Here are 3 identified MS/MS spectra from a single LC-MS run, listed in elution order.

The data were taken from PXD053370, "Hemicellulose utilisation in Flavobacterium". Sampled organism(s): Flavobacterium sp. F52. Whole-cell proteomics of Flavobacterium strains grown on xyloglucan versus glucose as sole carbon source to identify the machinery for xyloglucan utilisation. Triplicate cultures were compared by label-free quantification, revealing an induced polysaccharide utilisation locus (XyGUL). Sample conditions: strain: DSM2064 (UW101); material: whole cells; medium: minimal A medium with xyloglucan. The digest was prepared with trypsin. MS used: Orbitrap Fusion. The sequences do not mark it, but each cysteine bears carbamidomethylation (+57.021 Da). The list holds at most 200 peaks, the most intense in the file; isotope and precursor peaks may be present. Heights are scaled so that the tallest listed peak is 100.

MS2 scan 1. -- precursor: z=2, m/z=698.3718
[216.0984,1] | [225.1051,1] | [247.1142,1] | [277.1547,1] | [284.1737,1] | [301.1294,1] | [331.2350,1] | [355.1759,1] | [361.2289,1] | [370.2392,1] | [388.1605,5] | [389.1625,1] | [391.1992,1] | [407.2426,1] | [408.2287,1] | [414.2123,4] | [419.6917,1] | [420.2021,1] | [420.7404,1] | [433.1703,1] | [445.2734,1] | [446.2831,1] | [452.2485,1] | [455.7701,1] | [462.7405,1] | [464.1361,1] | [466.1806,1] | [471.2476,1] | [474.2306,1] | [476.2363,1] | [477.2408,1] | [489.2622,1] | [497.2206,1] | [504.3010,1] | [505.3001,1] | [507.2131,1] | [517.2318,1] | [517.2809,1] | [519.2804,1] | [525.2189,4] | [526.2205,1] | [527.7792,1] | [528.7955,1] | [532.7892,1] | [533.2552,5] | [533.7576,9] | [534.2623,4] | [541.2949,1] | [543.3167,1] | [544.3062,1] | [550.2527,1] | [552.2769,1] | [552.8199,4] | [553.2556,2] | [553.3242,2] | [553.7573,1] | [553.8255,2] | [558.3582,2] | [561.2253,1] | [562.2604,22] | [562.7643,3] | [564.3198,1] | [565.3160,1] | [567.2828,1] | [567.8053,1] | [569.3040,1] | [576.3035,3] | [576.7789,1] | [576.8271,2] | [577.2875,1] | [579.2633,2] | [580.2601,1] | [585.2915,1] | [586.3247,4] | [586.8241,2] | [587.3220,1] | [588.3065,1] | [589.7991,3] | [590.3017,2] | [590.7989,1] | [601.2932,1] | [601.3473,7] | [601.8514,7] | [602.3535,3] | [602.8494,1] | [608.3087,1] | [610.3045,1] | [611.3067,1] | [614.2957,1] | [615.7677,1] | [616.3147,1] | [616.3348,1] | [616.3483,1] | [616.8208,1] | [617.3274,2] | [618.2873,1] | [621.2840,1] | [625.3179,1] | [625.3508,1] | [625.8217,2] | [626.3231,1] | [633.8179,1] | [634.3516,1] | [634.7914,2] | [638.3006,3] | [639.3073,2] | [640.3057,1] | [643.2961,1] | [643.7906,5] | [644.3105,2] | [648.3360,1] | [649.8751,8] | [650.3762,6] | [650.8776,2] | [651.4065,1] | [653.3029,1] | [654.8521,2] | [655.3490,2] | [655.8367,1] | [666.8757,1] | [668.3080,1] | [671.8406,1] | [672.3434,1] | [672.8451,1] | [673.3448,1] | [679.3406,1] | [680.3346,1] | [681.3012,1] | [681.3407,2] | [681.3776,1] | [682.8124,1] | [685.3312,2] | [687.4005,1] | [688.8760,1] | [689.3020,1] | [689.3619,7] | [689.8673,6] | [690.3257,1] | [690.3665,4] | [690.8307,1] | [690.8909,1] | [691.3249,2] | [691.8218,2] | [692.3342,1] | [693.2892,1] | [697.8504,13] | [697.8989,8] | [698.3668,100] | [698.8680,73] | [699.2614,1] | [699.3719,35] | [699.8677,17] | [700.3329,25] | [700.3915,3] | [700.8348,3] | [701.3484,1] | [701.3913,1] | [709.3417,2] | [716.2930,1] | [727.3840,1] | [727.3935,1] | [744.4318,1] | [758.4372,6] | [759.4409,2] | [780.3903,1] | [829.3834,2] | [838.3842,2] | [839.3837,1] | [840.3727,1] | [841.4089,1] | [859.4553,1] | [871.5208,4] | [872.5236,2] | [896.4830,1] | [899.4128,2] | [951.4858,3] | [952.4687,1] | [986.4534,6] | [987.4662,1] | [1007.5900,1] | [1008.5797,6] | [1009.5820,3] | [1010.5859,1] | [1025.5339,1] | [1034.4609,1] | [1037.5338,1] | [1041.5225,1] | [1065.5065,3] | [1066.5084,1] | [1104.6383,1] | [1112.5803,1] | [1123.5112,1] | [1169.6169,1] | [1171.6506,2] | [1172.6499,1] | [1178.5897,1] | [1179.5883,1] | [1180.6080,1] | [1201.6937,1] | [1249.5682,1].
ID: SHYHLAEINIAK - firm
Modifications: none
Theoretical neutral mass: 1394.7306 Da
Bond coverage: 11 of 11
Ion assignments: 331.24: y3, 355.18: b6²⁺, 388.16: b3, 389.16: b3+i, 414.21: int YHL, 419.69: b7²⁺, 445.27: y4, 476.24: b8²⁺, 497.22: a4, 507.21: b4-H2O, 525.22: b4, 526.22: b4+i, 533.26: b9²⁺, 558.36: y5, 586.32: y10²⁺, 586.82: y10²⁺+i, 587.32: y10²⁺+2i, 589.80: b10²⁺, 590.30: b10²⁺+i, 590.80: b10²⁺+2i, 610.30: a5, 616.31: b11-H2O²⁺, 616.82: b11-H2O²⁺+i, 617.33: b11-H2O²⁺+2i, 625.32: b11²⁺, 625.82: b11²⁺+i, 626.32: b11²⁺+2i, 638.30: b5, 639.31: b5+i, 640.31: b5+2i, 654.85: y11²⁺, 655.35: y11²⁺+i, 681.34: a6, 687.40: y6, 689.36: parent-H2O²⁺, 689.87: parent-H2O²⁺+i, 690.37: parent-H2O²⁺+2i, 691.32: b6-H2O, 692.33: b6-H2O+i, 698.37: parent²⁺, 698.87: parent²⁺+i, 699.37: parent²⁺+2i, 699.87: parent²⁺+3i, 709.34: b6, 758.44: y7, 759.44: y7+i, 838.38: b7, 839.38: b7+i, 871.52: y8, 872.52: y8+i, 1008.58: y9, 1009.58: y9+i, 1010.59: y9+2i, 1065.51: b9, 1066.51: b9+i, 1171.65: y10, 1172.65: y10+i, 1178.59: b10, 1179.59: b10+i

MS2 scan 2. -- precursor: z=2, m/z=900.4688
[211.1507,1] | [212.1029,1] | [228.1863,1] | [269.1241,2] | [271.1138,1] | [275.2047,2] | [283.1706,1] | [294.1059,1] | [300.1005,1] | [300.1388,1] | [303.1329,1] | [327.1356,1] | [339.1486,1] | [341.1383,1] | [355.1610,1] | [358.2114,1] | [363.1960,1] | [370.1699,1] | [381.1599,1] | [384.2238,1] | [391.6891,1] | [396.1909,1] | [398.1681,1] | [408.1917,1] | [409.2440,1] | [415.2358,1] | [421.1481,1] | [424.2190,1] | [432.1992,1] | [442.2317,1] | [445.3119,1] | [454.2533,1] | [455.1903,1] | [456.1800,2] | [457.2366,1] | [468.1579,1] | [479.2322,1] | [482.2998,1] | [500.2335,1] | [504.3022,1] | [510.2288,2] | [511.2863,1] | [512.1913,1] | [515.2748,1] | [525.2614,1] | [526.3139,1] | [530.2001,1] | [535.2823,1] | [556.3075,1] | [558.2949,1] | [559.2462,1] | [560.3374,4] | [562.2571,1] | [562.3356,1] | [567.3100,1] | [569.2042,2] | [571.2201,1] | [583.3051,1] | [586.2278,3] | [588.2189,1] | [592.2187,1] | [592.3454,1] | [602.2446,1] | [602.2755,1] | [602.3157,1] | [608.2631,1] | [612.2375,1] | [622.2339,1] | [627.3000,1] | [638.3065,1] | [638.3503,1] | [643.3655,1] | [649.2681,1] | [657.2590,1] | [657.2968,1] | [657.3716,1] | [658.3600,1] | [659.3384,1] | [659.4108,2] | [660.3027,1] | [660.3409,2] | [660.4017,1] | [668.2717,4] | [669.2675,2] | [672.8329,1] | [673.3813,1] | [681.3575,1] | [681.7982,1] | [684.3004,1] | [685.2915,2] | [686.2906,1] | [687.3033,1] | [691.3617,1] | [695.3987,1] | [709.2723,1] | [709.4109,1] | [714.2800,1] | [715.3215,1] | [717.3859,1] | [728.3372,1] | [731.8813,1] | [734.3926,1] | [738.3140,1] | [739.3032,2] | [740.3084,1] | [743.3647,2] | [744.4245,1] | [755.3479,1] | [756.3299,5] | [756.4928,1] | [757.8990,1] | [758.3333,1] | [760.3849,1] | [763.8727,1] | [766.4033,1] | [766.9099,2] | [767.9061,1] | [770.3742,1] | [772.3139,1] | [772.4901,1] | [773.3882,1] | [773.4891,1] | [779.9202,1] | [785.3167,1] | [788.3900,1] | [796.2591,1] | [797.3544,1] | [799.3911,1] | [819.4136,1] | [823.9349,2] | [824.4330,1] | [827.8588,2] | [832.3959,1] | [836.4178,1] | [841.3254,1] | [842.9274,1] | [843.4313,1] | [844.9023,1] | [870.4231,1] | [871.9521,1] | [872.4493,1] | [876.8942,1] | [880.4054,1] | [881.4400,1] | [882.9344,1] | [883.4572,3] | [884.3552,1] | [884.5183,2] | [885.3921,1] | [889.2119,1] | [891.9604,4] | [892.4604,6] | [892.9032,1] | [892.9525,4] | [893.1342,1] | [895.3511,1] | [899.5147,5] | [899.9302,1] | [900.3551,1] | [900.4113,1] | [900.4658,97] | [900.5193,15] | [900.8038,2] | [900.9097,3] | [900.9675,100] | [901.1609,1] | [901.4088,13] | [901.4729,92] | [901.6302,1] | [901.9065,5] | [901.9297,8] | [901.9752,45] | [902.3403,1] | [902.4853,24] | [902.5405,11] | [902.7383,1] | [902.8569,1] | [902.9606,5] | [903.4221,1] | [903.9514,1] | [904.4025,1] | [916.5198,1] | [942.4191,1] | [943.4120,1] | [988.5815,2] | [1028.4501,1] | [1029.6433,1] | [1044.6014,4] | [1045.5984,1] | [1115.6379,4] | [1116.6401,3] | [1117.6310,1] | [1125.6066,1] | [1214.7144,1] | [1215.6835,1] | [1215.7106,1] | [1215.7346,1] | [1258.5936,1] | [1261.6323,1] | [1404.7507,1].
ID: GPNEGMVAGQSLVDAVKK - firm
Modifications: none
Theoretical neutral mass: 1798.9247 Da
Bond coverage: 12 of 17
Ion assignments: 269.12: b3, 275.20: y2, 370.17: a4, 398.17: b4, 445.31: y4, 455.19: b5, 560.34: y5, 569.20: b6-NH3, 586.23: b6, 657.30: a7, 659.41: y6, 668.27: b7-NH3, 673.38: y13²⁺, 685.29: b7, 686.29: b7+i, 728.34: a8, 738.31: b8-H2O, 739.30: b8-NH3, 740.31: b8-NH3+i, 756.33: b8, 757.90: y15-NH3²⁺, 766.40: y15²⁺, 772.49: y7, 773.49: y7+i, 871.95: y17²⁺, 872.45: y17²⁺+i, 891.96: parent-NH3²⁺, 892.46: parent-NH3²⁺+i, 900.47: parent²⁺, 1028.45: b11, 1044.60: y10, 1045.60: y10+i, 1115.64: y11, 1116.64: y11+i, 1214.71: y12

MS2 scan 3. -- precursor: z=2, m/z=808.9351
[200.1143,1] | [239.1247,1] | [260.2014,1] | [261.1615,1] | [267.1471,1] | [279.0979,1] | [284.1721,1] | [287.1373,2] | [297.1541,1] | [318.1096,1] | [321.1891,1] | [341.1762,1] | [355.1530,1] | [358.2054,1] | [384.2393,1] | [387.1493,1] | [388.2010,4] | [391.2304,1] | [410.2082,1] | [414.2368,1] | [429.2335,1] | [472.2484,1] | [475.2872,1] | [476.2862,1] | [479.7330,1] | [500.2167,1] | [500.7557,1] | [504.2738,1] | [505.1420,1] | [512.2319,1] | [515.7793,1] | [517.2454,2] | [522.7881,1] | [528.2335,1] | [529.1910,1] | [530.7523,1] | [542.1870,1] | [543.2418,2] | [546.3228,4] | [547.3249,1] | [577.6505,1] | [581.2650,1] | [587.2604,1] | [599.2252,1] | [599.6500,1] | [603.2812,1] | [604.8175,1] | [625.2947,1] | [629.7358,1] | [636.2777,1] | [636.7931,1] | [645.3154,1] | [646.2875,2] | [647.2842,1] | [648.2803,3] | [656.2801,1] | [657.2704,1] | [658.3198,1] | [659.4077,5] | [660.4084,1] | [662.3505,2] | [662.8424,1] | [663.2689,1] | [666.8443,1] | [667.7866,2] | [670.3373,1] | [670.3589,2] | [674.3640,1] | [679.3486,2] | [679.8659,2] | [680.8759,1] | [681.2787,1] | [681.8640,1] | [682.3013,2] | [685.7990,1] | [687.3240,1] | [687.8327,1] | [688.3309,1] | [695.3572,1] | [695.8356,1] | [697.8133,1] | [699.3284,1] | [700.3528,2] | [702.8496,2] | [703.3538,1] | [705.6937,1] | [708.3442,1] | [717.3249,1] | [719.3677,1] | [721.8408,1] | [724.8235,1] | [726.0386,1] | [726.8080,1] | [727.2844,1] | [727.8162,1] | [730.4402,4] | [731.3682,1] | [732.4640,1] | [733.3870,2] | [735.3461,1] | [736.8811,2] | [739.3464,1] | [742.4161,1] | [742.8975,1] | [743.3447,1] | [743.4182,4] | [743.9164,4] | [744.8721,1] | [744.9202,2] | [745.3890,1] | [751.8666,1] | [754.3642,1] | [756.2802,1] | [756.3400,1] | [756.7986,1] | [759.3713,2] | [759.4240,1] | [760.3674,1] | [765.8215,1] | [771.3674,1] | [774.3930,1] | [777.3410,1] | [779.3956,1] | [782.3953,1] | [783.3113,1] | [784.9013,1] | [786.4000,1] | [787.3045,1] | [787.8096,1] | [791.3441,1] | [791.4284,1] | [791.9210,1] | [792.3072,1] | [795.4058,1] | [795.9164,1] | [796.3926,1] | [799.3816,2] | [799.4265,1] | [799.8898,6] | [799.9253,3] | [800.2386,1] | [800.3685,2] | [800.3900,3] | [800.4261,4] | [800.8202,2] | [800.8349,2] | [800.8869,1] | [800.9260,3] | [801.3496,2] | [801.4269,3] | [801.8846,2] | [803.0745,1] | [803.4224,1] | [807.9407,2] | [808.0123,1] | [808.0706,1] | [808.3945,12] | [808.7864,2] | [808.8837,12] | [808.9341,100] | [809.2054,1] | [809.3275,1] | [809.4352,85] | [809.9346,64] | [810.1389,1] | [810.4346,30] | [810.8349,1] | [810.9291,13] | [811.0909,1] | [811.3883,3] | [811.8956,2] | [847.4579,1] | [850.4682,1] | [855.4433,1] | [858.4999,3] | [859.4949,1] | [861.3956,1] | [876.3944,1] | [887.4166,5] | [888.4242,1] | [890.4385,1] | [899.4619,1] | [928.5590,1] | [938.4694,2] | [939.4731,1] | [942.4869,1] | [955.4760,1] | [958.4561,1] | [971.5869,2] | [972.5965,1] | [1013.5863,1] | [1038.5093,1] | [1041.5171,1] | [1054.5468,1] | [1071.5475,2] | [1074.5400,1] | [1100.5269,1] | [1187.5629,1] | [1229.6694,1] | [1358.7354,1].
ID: MKQEELQAIASQLK - firm
Modifications: none
Theoretical neutral mass: 1615.8603 Da
Bond coverage: 10 of 13
Ion assignments: 260.20: y2, 387.15: int QEE, 388.20: b3, 475.29: y4, 479.73: b8²⁺, 500.22: b4-NH3, 517.25: b4, 546.32: y5, 547.32: y5+i, 646.29: b5, 659.41: y6, 660.41: y6+i, 670.34: b12-H2O²⁺, 670.36: y12-H2O²⁺, 679.35: b12²⁺, 730.44: y7, 743.42: y13²⁺, 743.92: y13²⁺+i, 759.37: b6, 799.93: parent-H2O²⁺, 800.43: parent-NH3²⁺, 808.93: parent²⁺, 809.44: parent²⁺+i, 809.93: parent²⁺+2i, 810.43: parent²⁺+3i, 858.50: y8, 887.42: b7, 888.42: b7+i, 958.46: b8, 971.59: y9, 972.60: y9+i, 1071.55: b9, 1229.67: y11